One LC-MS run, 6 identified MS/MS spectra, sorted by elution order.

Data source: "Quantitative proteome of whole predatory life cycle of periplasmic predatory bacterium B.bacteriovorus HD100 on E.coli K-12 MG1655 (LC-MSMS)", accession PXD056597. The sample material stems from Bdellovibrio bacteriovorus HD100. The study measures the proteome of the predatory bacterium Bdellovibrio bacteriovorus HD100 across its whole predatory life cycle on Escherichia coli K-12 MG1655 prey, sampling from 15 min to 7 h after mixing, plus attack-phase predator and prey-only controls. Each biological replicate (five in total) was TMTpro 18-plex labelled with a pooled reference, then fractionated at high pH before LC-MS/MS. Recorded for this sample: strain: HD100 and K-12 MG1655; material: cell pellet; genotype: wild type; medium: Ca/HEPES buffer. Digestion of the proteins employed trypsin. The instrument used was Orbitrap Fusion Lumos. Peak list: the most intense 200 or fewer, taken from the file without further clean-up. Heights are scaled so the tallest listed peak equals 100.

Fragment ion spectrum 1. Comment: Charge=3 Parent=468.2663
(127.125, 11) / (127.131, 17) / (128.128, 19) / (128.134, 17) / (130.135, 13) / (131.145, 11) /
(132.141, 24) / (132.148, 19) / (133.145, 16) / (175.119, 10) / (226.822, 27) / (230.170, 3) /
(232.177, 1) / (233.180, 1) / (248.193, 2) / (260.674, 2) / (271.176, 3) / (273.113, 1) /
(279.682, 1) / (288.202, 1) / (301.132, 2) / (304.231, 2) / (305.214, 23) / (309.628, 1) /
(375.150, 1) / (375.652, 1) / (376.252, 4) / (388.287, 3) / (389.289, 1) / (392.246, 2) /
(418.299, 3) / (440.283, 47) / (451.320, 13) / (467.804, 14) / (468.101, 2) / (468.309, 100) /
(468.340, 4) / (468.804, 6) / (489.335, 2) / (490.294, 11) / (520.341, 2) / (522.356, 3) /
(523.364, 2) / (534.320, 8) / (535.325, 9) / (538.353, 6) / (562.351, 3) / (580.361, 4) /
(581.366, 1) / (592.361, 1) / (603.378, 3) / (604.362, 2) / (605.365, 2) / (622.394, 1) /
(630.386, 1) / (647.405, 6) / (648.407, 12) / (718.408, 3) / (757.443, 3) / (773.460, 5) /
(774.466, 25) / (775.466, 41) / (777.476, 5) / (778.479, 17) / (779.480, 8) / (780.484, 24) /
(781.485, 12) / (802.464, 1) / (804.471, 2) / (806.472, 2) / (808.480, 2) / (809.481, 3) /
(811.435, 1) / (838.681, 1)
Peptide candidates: {"(tmtpro)-ANLDM(ox)SK(tmtpro)": "fairly high, 90%"}
Modified residues: a TMTpro tag on the N-terminus, oxidation on M5 and a TMTpro tag on K7 | Monoisotopic mass: 1401.7783 Da | Precursor mass error: -0.9 ppm | Cleavages seen: 6 of 6 | Protein: Lipoprotein (Bd3489, Q6MHQ1) | Location: 182-188
Fragment assignments:
127.125 tag reporter
127.131 tag reporter
128.128 tag reporter
128.134 tag reporter
130.135 tag reporter
131.145 tag reporter
132.141 tag reporter
132.148 tag reporter
133.145 tag reporter
260.674 y_2-H2O^2
305.214 tag ion
376.252 b_1
451.320 y_1
490.294 b_2
520.341 y_2-H2O
538.353 y_2
603.378 b_3
718.408 b_4

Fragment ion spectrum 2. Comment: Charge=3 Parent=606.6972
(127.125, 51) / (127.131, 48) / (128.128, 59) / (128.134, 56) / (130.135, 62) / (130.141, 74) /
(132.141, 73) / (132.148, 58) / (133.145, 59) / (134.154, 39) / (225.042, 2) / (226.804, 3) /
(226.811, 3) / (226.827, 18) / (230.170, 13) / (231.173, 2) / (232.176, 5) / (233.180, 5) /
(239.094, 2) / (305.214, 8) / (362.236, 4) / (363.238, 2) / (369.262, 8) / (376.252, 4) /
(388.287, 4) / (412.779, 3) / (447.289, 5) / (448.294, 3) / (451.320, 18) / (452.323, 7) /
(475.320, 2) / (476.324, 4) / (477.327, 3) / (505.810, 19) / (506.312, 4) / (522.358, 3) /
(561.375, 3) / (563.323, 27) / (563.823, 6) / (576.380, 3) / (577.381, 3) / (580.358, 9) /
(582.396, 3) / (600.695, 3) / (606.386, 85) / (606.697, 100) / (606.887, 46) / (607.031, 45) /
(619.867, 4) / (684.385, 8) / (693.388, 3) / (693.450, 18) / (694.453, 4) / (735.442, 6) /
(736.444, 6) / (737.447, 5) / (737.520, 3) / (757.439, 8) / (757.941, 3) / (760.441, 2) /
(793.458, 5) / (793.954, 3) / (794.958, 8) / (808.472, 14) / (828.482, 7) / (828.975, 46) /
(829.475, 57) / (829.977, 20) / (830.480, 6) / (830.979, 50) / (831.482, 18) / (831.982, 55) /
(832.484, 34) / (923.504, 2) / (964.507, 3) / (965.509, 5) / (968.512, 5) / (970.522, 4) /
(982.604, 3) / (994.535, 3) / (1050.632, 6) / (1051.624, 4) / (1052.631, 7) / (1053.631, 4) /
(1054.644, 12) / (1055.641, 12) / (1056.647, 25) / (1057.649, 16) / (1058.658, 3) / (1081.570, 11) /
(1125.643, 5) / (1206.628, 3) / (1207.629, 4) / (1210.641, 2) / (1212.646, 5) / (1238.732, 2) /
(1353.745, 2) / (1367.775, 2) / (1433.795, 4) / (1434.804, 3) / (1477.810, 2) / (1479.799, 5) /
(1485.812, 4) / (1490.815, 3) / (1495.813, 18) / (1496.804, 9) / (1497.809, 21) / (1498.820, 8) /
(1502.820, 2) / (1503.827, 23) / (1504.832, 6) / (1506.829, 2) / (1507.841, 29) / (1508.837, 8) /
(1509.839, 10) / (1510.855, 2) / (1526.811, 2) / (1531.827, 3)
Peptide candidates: {"(tmtpro)-K(tmtpro)SADDLEK(tmtpro)": "high, 99%"}
Modified residues: a TMTpro tag on the N-terminus, a TMTpro tag on K1 and a TMTpro tag on K8 | Monoisotopic mass: 1817.0716 Da | Precursor mass error: -1.0 ppm | Cleavages seen: 7 of 7 | Protein: Putative actin-binding protein (Bd0697, Q6MPZ1) | Location: 99-106
Fragment assignments:
127.125 tag reporter
127.131 tag reporter
128.128 tag reporter
128.134 tag reporter
130.135 tag reporter
130.141 tag reporter
132.141 tag reporter
132.148 tag reporter
133.145 tag reporter
134.154 tag reporter
305.214 tag ion
369.262 b_1^2
412.779 b_2^2
451.320 y_1
452.323 y_1 13C
505.810 b_4^2
506.312 b_4^2 13C
563.323 b_5^2
563.823 b_5^2 13C
580.358 y_2
600.695 precursor-H2O^3
606.697 precursor^3
607.031 precursor^3 13C
619.867 b_6^2
684.385 b_7^2
693.450 y_3
694.453 y_3 13C
737.520 b_1
808.472 y_4
923.504 y_5
994.535 y_6
1081.570 y_7
1125.643 b_5
1238.732 b_6
1367.775 b_7

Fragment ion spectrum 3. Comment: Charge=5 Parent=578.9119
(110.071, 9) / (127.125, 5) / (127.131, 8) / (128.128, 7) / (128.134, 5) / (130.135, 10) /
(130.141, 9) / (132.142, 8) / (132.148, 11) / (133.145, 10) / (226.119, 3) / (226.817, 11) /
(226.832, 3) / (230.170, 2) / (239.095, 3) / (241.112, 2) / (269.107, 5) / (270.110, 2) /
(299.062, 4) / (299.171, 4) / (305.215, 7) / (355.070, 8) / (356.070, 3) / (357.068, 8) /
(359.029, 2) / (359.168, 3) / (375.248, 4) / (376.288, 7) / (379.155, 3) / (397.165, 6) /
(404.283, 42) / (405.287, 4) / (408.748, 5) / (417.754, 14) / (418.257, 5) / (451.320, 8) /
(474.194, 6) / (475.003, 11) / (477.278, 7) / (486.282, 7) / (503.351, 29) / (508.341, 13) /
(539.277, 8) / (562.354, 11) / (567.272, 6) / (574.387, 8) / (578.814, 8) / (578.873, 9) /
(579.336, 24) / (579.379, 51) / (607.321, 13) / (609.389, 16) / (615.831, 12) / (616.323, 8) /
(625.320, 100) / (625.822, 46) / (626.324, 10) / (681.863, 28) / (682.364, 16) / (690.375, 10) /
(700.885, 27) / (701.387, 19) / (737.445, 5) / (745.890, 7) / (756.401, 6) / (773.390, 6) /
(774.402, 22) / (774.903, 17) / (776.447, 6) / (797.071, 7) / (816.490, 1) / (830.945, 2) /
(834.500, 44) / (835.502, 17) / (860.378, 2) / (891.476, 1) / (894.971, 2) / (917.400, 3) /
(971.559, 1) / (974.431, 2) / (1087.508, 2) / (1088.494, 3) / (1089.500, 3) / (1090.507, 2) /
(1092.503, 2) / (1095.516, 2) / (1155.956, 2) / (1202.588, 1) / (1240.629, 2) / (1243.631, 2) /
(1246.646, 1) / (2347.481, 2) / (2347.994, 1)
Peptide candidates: {"(tmtpro)-VVASDDRSDIQGLQMHPQTGK(tmtpro)": "high, 99%"}
Modified residues: a TMTpro tag on the N-terminus and a TMTpro tag on K21 | Monoisotopic mass: 2889.5264 Da | Precursor mass error: -1.1 ppm | Cleavages seen: 17 of 20 | Protein: Dipeptidyl anminopeptidase (Bd2519, Q6MK90) | Location: 271-291
Fragment assignments:
110.071 Imm-H
127.125 tag reporter
127.131 tag reporter
128.128 tag reporter
128.134 tag reporter
130.135 tag reporter
130.141 tag reporter
132.142 tag reporter
132.148 tag reporter
133.145 tag reporter
226.119 internal-PQ
241.112 internal-MH-CO
269.107 internal-MH
270.110 internal-MH 13C
299.171 internal-IQG
305.215 tag ion
359.168 internal-DRS
376.288 a_1
397.165 internal-QMH
404.283 b_1
405.287 b_1 13C
408.748 y_5-H2O^2
417.754 y_5^2
418.257 y_5^2 13C
451.320 y_1
474.194 internal-SDDR
477.278 y_6-H2O^2
486.282 y_6^2
503.351 b_2
508.341 y_2
574.387 b_3
607.321 y_8-NH3^2
609.389 y_3
615.831 y_8^2
625.320 b_9^2
625.822 b_9^2 13C
626.324 b_9^2 13C2
681.863 b_10^2
682.364 b_10^2 13C
700.885 y_10^2
701.387 y_10^2 13C
737.445 y_4
745.890 b_11^2
756.401 y_11-NH3^2
774.402 b_12^2
774.903 b_12^2 13C
776.447 b_5
816.490 y_5-H2O
830.945 b_13^2
834.500 y_5
835.502 y_5 13C
891.476 b_6
894.971 b_14^2
971.559 y_6

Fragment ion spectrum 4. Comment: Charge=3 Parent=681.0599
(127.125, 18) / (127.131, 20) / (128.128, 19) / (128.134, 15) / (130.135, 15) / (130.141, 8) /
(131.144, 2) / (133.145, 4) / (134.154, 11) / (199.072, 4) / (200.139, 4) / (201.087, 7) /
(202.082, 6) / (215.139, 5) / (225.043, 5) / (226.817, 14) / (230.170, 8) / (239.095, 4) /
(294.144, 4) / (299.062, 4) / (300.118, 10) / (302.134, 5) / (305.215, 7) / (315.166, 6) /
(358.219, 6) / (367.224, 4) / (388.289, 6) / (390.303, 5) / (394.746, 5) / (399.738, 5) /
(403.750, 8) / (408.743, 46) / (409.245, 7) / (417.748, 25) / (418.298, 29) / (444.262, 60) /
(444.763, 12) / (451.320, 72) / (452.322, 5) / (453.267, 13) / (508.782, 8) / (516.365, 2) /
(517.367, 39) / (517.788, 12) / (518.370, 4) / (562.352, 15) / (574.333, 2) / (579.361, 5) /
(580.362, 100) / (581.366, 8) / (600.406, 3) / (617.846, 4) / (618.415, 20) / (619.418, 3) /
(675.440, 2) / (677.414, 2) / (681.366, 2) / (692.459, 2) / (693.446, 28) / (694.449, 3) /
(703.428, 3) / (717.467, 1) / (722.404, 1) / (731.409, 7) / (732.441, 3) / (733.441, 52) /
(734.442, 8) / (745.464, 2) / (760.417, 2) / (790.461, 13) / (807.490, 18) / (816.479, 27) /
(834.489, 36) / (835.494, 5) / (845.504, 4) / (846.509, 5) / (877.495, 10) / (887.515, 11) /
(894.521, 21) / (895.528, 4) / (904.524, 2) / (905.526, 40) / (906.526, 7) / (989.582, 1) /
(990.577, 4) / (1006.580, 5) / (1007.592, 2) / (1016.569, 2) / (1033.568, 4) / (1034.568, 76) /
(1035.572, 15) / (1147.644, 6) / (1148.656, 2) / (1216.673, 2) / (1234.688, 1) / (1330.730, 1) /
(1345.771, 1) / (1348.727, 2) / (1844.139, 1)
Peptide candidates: {"(tmtpro)-IVTDTAELSNLEK(tmtpro)": "high, 99%"}
Modified residues: a TMTpro tag on the N-terminus and a TMTpro tag on K13 | Monoisotopic mass: 2040.1600 Da | Precursor mass error: -1.0 ppm | Cleavages seen: 12 of 12 | Protein: EcxA zinc-binding domain-containing protein (Bd3137, Q6MIL8) | Location: 130-142
Fragment assignments:
127.125 tag reporter
127.131 tag reporter
128.128 tag reporter
128.134 tag reporter
130.135 tag reporter
130.141 tag reporter
131.144 tag reporter
133.145 tag reporter
134.154 tag reporter
201.087 internal-AE
202.082 internal-SN
302.134 internal-TAE
305.215 tag ion
315.166 internal-LSN
390.303 a_1
418.298 b_1
451.320 y_1
452.322 y_1 13C
517.367 b_2
518.370 b_2 13C
562.352 y_2-H2O
580.362 y_2
581.366 y_2 13C
600.406 b_3-H2O
618.415 b_3
619.418 b_3 13C
675.440 y_3-H2O
693.446 y_3
694.449 y_3 13C
733.441 b_4
734.442 b_4 13C
790.461 y_4-NH3
807.490 y_4
816.479 b_5-H2O
834.489 b_5
835.494 b_5 13C
877.495 y_5-NH3
887.515 b_6-H2O
894.521 y_5
895.528 y_5 13C
905.526 b_6
906.526 b_6 13C
990.577 y_6-NH3
1006.580 a_7
1007.592 a_7 13C
1034.568 b_7
1035.572 b_7 13C
1147.644 b_8
1148.656 b_8 13C
1216.673 b_9-H2O
1234.688 b_9
1348.727 b_10

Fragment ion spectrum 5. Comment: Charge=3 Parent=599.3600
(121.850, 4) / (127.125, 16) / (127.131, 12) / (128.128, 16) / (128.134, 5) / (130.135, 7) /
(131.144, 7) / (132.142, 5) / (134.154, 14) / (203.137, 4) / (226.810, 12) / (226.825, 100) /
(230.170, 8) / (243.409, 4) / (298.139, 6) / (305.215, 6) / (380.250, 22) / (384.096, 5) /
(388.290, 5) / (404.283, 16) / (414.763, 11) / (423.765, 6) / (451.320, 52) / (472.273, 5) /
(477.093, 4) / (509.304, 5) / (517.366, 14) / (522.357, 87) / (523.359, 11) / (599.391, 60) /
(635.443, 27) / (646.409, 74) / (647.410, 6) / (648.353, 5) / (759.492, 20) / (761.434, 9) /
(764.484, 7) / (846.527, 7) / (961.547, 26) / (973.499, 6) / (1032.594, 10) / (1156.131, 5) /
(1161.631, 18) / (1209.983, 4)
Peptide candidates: {"(tmtpro)-VLELSDAEIAK(tmtpro)": "high, 99%"}
Modified residues: a TMTpro tag on the N-terminus and a TMTpro tag on K11 | Monoisotopic mass: 1795.0588 Da | Precursor mass error: -0.4 ppm | Cleavages seen: 10 of 10 | Protein: Uncharacterized protein (Bd0490, Q6MQH7) | Location: 108-118
Fragment assignments:
127.125 tag reporter
127.131 tag reporter
128.128 tag reporter
128.134 tag reporter
130.135 tag reporter
131.144 tag reporter
132.142 tag reporter
134.154 tag reporter
305.215 tag ion
404.283 b_1
451.320 y_1
517.366 b_2
522.357 y_2
523.359 y_2 13C
635.443 y_3
646.409 b_3
647.410 b_3 13C
759.492 b_4
764.484 y_4
846.527 b_5
961.547 b_6
1032.594 b_7
1161.631 b_8

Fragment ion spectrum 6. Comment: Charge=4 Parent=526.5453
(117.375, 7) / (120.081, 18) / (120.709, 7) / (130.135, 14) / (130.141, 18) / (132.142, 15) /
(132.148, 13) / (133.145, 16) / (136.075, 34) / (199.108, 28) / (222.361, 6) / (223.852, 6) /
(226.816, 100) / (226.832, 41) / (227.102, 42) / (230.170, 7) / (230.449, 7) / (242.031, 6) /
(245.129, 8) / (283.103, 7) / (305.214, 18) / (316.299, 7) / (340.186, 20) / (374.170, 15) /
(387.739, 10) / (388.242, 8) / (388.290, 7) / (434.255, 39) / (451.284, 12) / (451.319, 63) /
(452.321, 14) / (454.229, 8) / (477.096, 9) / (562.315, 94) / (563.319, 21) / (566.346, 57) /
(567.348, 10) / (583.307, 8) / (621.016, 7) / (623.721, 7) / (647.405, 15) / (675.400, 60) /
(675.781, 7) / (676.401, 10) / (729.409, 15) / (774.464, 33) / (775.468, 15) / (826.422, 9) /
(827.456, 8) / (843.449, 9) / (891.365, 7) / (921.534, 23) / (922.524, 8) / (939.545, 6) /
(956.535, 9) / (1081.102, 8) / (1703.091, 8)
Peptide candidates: {"(tmtpro)-EQIVFPEINYDK(tmtpro)": "high, 99%"}
Modified residues: a TMTpro tag on the N-terminus and a TMTpro tag on K12 | Monoisotopic mass: 2102.1545 Da | Precursor mass error: -1.1 ppm | Cleavages seen: 10 of 11 | Protein: Large ribosomal subunit protein uL5 (rplE, Q6MJ25) | Location: 134-145
Fragment assignments:
120.081 Imm-F
130.135 tag reporter
130.141 tag reporter
132.142 tag reporter
132.148 tag reporter
133.145 tag reporter
136.075 Imm-Y
199.108 internal-PE-CO
227.102 internal-PE
245.129 internal-FP
305.214 tag ion
340.186 internal-PEI
374.170 internal-FPE
434.255 b_1
451.319 y_1
452.321 y_1 13C
454.229 internal-PEIN
562.315 b_2
563.319 b_2 13C
566.346 y_2
567.348 y_2 13C
583.307 y_7-NH3^2
647.405 a_3
675.400 b_3
676.401 b_3 13C
729.409 y_3
774.464 b_4
775.468 b_4 13C
826.422 y_4-NH3
843.449 y_4
921.534 b_5
956.535 y_5